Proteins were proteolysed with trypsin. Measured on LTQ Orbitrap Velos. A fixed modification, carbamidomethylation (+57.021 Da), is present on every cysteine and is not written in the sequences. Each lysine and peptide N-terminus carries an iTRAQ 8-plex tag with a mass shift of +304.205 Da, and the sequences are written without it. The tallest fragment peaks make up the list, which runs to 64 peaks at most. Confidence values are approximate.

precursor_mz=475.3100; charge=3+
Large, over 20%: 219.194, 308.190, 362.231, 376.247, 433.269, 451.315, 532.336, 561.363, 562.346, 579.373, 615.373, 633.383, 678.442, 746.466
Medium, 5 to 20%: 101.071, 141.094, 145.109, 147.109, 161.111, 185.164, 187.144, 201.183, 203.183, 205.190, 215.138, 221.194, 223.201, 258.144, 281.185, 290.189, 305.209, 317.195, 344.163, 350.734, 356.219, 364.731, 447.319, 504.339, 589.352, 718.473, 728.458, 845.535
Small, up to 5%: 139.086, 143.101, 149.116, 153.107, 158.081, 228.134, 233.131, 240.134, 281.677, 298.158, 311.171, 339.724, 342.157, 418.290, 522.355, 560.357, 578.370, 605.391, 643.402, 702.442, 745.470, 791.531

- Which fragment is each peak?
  {"Q immonium": 101.071, "int(TL-CO)": 187.144, "int(TL)": 215.138, "int(VQ)": 228.134, "int(GVT-H2O)": 240.134, "int(GVT)": 258.144, "y2-NH3 2+": 281.677, "y2 2+": 290.189, "tag ion": 305.209, "y3 2+": 339.724, "b1": 376.247, "b2": 433.269, "y1": 451.315, "a3": 504.339, "b3": 532.336, "y2-H2O": 561.363, "y2-NH3": 562.346, "y2": 579.373, "a4": 605.391, "b4-H2O": 615.373, "b4": 633.383, "y3": 678.442, "a5": 718.473, "b5-H2O": 728.458, "b5": 746.466, "y4": 791.531, "b6": 845.535}

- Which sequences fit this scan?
  AGVTLVQK
Probability correct: 99%

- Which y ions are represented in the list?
  y1, y2, y3 and y4.

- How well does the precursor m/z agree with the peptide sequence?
  +4.3 ppm, based on a calculated m/z of 475.3079.